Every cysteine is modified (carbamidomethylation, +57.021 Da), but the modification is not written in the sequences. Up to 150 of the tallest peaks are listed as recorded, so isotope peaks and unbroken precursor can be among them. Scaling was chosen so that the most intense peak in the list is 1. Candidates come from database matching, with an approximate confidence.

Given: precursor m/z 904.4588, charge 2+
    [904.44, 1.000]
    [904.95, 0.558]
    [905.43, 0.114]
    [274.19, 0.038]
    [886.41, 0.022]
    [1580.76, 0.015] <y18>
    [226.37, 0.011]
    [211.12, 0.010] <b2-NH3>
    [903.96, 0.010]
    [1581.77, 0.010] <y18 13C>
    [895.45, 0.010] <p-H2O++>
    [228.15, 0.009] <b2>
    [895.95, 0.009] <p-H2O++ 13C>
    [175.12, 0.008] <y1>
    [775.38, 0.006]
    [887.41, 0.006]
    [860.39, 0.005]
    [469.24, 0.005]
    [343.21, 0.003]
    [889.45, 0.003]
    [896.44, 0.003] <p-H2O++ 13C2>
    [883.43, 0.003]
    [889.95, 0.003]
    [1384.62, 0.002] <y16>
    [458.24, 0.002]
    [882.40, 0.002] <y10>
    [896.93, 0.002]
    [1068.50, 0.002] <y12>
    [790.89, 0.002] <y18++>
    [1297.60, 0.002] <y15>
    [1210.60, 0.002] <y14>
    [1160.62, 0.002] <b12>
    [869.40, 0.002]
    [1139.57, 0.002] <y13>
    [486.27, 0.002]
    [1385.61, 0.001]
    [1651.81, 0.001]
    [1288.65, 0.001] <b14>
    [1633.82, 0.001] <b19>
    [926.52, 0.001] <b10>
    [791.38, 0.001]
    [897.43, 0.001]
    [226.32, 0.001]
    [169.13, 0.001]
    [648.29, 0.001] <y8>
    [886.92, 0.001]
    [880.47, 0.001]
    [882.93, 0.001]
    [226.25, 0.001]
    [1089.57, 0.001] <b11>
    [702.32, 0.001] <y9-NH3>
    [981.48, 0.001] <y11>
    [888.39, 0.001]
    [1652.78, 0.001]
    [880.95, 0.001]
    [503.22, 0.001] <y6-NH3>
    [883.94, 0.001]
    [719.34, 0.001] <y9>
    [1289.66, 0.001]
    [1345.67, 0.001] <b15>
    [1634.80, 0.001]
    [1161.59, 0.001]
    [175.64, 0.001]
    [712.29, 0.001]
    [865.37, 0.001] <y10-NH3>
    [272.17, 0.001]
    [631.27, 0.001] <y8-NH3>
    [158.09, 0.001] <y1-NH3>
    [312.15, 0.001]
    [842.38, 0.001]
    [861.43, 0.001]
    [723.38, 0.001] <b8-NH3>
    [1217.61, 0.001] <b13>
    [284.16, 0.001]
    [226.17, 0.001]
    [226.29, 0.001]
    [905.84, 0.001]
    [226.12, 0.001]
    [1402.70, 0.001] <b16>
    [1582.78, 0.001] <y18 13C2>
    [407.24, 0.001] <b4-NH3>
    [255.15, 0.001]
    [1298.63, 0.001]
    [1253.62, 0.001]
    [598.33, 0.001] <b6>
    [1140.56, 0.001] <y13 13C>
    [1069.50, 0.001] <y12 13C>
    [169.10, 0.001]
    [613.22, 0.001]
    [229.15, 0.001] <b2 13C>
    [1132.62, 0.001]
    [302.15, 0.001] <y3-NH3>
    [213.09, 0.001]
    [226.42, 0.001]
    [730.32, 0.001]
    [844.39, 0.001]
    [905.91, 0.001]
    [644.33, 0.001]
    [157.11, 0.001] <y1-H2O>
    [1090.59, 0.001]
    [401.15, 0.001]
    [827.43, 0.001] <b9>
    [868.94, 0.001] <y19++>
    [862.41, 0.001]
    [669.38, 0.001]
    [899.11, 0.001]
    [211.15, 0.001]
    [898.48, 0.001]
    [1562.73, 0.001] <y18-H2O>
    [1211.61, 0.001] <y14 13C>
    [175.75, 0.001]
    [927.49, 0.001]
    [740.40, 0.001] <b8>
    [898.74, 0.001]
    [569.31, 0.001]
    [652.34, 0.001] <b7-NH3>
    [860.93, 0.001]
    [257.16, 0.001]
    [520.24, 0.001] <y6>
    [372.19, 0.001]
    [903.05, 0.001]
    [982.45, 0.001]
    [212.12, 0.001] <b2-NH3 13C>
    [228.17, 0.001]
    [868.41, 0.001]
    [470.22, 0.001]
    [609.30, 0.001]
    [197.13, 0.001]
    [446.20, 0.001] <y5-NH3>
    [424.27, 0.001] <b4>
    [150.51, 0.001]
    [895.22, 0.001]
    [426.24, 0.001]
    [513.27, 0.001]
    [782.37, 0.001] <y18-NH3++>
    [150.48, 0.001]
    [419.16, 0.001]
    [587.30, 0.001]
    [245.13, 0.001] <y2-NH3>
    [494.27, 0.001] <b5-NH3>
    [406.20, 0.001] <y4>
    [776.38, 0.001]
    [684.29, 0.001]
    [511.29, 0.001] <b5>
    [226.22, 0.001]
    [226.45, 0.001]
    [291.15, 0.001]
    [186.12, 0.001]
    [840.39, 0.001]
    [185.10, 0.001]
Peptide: ARPVSSAASVYAGAGGSGSR (confidence 0.99)
Molecular formula: C74H122N26O27
Calculated mass: 1806.8973 Da
Precursor mass error: +3.2 ppm
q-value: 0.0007
Observed mass: 1806.903 Da
Cleavage: one end was not made by the enzyme

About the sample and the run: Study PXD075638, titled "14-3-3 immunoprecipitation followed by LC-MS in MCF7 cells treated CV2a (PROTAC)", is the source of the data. organism=Homo sapiens. enzyme=trypsin. Mass spectrometer: Orbitrap Exploris 480. Fragmentation method: HCD.